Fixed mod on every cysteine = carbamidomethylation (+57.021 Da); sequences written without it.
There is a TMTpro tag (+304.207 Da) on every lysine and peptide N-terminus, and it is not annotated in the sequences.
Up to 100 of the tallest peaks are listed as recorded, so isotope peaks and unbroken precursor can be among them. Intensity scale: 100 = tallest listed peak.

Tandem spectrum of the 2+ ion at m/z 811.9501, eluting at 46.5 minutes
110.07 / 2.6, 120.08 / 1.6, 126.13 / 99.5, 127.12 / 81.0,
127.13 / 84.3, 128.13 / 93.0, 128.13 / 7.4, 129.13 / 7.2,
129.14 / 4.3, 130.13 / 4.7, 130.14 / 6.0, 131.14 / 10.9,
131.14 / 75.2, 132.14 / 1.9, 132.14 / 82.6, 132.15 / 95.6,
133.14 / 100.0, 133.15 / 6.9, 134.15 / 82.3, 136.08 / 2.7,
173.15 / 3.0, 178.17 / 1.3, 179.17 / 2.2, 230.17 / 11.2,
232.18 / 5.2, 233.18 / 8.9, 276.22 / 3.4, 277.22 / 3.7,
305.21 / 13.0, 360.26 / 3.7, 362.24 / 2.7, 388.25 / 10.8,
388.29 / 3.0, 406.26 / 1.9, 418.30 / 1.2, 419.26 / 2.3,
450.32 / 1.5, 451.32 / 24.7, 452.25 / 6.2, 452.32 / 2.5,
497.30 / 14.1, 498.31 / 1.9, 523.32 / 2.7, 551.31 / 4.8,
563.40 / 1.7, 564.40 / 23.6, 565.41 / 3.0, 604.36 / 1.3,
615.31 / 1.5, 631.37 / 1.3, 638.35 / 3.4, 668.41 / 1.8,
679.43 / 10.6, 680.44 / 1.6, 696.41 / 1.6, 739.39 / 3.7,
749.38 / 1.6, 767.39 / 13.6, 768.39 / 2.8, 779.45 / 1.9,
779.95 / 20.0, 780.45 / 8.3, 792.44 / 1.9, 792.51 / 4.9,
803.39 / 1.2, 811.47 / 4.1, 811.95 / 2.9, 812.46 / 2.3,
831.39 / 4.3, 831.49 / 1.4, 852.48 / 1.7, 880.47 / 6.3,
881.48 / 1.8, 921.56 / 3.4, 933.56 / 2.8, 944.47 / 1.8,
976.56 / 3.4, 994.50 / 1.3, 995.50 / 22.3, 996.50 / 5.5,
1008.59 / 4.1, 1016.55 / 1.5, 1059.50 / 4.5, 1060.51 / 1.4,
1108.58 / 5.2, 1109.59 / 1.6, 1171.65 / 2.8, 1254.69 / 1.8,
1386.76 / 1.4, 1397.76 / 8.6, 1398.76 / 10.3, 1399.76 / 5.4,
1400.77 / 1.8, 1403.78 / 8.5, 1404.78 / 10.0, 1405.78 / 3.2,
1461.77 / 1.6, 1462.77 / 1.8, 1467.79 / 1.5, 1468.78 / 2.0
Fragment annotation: reporter ion 126.13; reporter ion 127.12; reporter ion 127.13; reporter ion 128.13; reporter ion 128.13; reporter ion 129.13; reporter ion 129.14; reporter ion 130.13; reporter ion 130.14; reporter ion 131.14; reporter ion 131.14; reporter ion 132.14; reporter ion 132.14; reporter ion 132.15; reporter ion 133.14; reporter ion 133.15; reporter ion 134.15; Imm-Y 136.08; intact tag 305.21; y4-NH3++ 388.25; y1 451.32; b1 452.25; y1 isotope 452.32; b2-CH4SO 551.31; y2 564.40; y2 isotope 565.41; b2 615.31; b3-CH4SO 638.35; y3 679.43; y3 isotope 680.44; b4-CH4SO 767.39; b4-CH4SO isotope 768.39; precursor-CH4SO++ 779.95; precursor-CH4SO++ isotope 780.45; y4 792.51; a4 803.39; precursor++ 811.95; precursor++ isotope 812.46; b4 831.39; b5-CH4SO 880.47; b5-CH4SO isotope 881.48; y5 921.56; b5 944.47; b6-CH4SO 995.50; b6-CH4SO isotope 996.50; y6 1008.59; b6 1059.50; b6 isotope 1060.51; b7-CH4SO 1108.58; b7-CH4SO isotope 1109.59; y7 1171.65
Suggested sequence: M(+15.99)YSEIDIK 99%
Mass error: -1.6 ppm | Explained intensity: 86% | Cleavages seen: 7 of 7 | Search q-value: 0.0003 | From protein: 116 kDa U5 small nuclear ribonucleoprotein component (EFTUD2, Q15029) | Position in protein: 647-654 | Protein's organism: Homo sapiens | Precursor neutral mass: 1621.886 Da

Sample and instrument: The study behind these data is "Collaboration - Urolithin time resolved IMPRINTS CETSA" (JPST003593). Sample source (organism): Homo sapiens. Conditions of this sample: strain: HEK293; material: cells; fraction: 8. Proteins were proteolysed with trypsin. Instrument: Q Exactive; fragmentation: HCD.